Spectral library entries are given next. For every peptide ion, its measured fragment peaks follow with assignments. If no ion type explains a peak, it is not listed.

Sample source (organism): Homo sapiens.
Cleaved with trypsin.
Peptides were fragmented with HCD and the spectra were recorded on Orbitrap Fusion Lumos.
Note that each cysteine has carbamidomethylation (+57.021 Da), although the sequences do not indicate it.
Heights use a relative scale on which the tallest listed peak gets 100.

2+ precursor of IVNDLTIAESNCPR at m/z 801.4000
133.043 | 3 = immonium C(cam) / 175.119 | 5 = y1 / 185.165 | 28 = a2 / 213.160 | 17 = b2 / 230.077 | 9 = int. ND
255.145 | 4 = y2-NH3 / 272.172 | 8 = y2 / 327.203 | 6 = b3 / 329.146 | 13 = int. VND / 343.161 | 15 = int. NDL
432.202 | 5 = y3 / 442.230 | 24 = b4 / 444.209 | 5 = int. NDLT / 546.246 | 7 = y4 / 633.278 | 26 = y5
638.351 | 11 = b6-H2O / 656.361 | 4 = b6 / 744.312 | 3 = y6-H2O / 762.320 | 39 = y6 / 815.349 | 3 = y7-H2O
833.357 | 95 = y7 / 946.441 | 65 = y8 / 1029.479 | 5 = y9-H2O / 1047.488 | 100 = y9 / 1160.571 | 25 = y10
1275.599 | 17 = y11 / 1371.633 | 4 = y12-H2O / 1372.624 | 5 = y12-NH3 / 1389.641 | 31 = y12
Confidence: confident, 99%

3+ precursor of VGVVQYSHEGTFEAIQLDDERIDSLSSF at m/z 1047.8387
166.086 | 94 = y1 / 175.071 | 42 = int. SS / 228.134 | 20 = int. VQ / 235.107 | 19 = y2-H2O / 242.150 | 23 = int. IQ
253.118 | 100 = y2 / 256.165 | 63 = b3 / 327.239 | 24 = a4 / 340.150 | 27 = y3 / 355.234 | 20 = b4
717.338 | 74 = b13++ / 752.856 | 64 = b14++ / 870.443 | 29 = b8 / 924.477 | 20 = y8 / 999.487 | 35 = b9
1053.519 | 47 = y9 / 1056.506 | 16 = b10 / 1057.512 | 21 = b10 isotope / 1139.550 | 25 = b11-H2O / 1157.559 | 50 = b11
1168.550 | 51 = y10 / 1187.563 | 20 = b21++ / 1283.575 | 84 = y11 / 1286.608 | 15 = b12-H2O / 1301.627 | 31 = b23++
1302.122 | 62 = b23++ isotope / 1304.627 | 20 = b12 / 1305.621 | 24 = b12 isotope / 1336.134 | 25 = b24-H2O++ / 1336.635 | 48 = b24-NH3++
1345.136 | 24 = b24++ / 1345.641 | 60 = b24++ isotope / 1393.176 | 26 = b25-NH3++ / 1396.657 | 97 = y12 / 1401.676 | 25 = b25++
1433.667 | 41 = b13 / 1504.703 | 82 = b14 / 1507.699 | 45 = y13-NH3 / 1524.715 | 60 = y13 / 1617.787 | 40 = b15
1618.792 | 48 = b15 isotope
Confidence: confident, 99%

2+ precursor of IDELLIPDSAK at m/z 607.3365
129.102 | 3 = y1-H2O / 147.112 | 5 = y1 / 199.180 | 5 = int. LL-CO / 201.123 | 24 = a2 / 215.139 | 6 = int. EL-CO
217.082 | 2 = int. DE-CO / 227.175 | 5 = int. LL / 229.118 | 31 = b2 / 243.134 | 8 = int. EL / 245.076 | 11 = int. DE
300.118 | 2 = int. PDS / 305.181 | 9 = y3 / 330.165 | 3 = a3 / 340.149 | 3 = b3-H2O / 356.218 | 3 = int. ELL
358.160 | 53 = b3 / 371.156 | 4 = int. PDSA / 420.209 | 3 = y4 / 443.249 | 5 = a4 / 453.232 | 3 = b4-H2O
471.244 | 25 = b4 / 499.248 | 5 = y5-H2O / 517.261 | 100 = y5 / 556.333 | 4 = a5 / 584.327 | 8 = b5
612.336 | 3 = y6-H2O / 630.344 | 41 = y6 / 743.428 | 38 = y7 / 856.511 | 32 = y8 / 985.553 | 18 = y9
1100.579 | 16 = y10
Confidence: confident, 99%

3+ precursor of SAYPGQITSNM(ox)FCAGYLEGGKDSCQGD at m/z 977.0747
283.140 | 53 = int. PGQ / 289.097 | 16 = int. CAG / 301.114 | 10 = y3-H2O / 322.140 | 24 = b3 / 396.224 | 27 = int. PGQI
479.156 | 9 = y4 / 497.273 | 15 = int. PGQIT / 604.273 | 21 = b6 / 717.356 | 35 = b7 / 809.312 | 10 = y7
818.403 | 12 = b8 / 866.331 | 22 = y8 / 906.334 | 12 = y9-NH3 / 923.353 | 100 = y9 / 1034.387 | 22 = y10-H2O
1052.396 | 68 = y10 / 1165.480 | 52 = y11 / 1328.539 | 11 = y12 / 1385.568 | 27 = y13 / 1456.599 | 15 = y14
1457.606 | 17 = y14 isotope
Confidence: confident, 99%

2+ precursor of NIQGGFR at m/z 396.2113
86.096 | 32 = immonium L/I / 87.055 | 3 = a1 / 101.071 | 6 = immonium Q / 120.081 | 25 = immonium F / 158.092 | 7 = y1-NH3
175.119 | 17 = y1 / 200.139 | 100 = a2 / 211.108 | 3 = b2-NH3 / 228.134 | 10 = b2 / 305.161 | 5 = y2-NH3
322.188 | 3 = y2 / 362.183 | 5 = y3-NH3 / 379.209 | 6 = y3 / 419.204 | 6 = y4-NH3 / 436.230 | 49 = y4
547.263 | 30 = y5-NH3 / 564.289 | 89 = y5
Confidence: confident, 99%

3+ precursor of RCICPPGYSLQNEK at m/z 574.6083
147.113 | 30 = y1 / 390.199 | 16 = y3 / 430.225 | 28 = b3 / 518.262 | 22 = y4 / 562.260 | 19 = a4
566.788 | 37 = y10++ / 590.256 | 100 = b4 / 718.378 | 39 = y6 / 841.386 | 36 = b7 / 881.438 | 18 = y7
938.461 | 36 = y8 / 1035.514 | 49 = y9
Confidence: confident, 99%